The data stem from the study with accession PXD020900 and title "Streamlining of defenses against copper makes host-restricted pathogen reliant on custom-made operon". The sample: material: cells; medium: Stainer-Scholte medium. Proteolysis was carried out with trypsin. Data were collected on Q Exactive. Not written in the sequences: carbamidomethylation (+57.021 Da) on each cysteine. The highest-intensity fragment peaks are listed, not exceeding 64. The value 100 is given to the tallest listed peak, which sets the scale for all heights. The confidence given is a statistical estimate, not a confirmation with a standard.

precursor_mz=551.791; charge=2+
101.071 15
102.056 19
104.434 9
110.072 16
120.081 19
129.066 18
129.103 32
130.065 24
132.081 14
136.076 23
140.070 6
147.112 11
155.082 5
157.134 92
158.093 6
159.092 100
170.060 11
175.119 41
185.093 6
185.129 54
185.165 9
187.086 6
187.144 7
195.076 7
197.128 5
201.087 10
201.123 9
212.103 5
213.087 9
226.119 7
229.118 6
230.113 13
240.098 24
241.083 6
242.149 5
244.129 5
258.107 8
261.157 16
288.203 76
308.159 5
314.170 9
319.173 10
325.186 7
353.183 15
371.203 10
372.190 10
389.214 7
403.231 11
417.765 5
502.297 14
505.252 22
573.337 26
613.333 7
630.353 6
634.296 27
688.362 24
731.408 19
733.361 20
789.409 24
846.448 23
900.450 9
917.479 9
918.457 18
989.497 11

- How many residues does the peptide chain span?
  Residues: 10.

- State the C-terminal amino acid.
  Arginine, i.e. R.

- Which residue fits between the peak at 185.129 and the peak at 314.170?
  The gap comes to 129.041. The residue that fits is glutamate (E), residue mass 129.043.

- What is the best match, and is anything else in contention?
  LAETN[Deamidated]GIDLR (99%)

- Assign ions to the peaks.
  y1 175.119
y2 288.203
y3 403.231
y5 573.337
y6 688.362
y7 789.409
y8 918.457
y9 989.497
b2 185.129
b3 314.170
y1-NH3 158.093
y8-H2O 900.450
a2 157.134
immonium E 102.056

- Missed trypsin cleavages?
  Zero missed sites.

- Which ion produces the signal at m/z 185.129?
  Peak m/z 185.129 -> b2: the first 2 residues (LA), charge 1+.

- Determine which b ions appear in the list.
  b2 and b3.

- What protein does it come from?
  Translation initiation factor IF-2 (infB, Q7WHG2), residues 865 to 874.